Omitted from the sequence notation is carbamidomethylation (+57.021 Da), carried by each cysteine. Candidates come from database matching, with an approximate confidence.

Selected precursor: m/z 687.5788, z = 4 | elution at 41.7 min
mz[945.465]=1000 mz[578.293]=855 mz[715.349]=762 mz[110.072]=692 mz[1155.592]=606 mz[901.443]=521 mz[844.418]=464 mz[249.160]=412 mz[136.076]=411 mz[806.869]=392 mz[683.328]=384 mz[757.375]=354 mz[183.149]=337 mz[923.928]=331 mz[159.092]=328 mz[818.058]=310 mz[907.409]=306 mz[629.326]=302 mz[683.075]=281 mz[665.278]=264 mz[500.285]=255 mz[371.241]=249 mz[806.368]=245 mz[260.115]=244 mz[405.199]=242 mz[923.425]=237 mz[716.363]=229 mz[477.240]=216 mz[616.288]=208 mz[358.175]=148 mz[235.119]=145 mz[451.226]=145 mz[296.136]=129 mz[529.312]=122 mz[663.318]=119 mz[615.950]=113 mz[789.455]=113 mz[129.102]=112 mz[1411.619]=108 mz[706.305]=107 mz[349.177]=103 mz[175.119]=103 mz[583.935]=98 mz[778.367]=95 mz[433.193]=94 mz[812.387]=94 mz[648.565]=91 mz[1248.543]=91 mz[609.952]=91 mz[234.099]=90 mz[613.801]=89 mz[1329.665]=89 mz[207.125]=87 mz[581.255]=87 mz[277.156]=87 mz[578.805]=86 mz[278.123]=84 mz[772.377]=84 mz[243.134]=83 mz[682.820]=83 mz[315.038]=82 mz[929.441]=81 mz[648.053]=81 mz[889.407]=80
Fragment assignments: y5 578.29 | y6 715.35 | Imm-H 110.07 | y7 901.44 | Imm-Y 136.08 | y13++ isotope 806.87 | parent-NH3++++ isotope 683.33 | b17++ isotope 923.93 | Imm-W 159.09 | parent-NH3++++ 683.08 | y13++ 806.37 | a4 405.20 | b17++ 923.43 | y4 477.24 | b17+++ isotope 616.29 | y6++ 358.18 | y7++ 451.23 | b3 296.14 | b17+++ 615.95 | y11 1411.62 | y11++ 706.31 | y3 349.18 | y1 175.12 | b4 433.19 | y10 1248.54 | y9++ 581.26 | b3-H2O 278.12 | parent-H2O++++ 682.82
Leading candidate: GTHHGLLANPHSIYSEMWHTQSSR at M+1 85% or GTHHGLLAN(deam)PHSIYSEMWHTQSSR 5%
The 1 Da shift has two readings: isotope or deamidation.
Mods: none
Molecular formula: C119H176N38O36S
Share of listed intensity explained: 50%
Cleavages seen: 12 of 23
Neutral mass: 2746.286 Da (M+1 peak)
Residues the ladder does not order: G1-H3, G5-H11, S12-I13, E16-M17

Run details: Taxonomy: Homo sapiens. The proteins underwent trypsin digestion. Fragmentation method: HCD.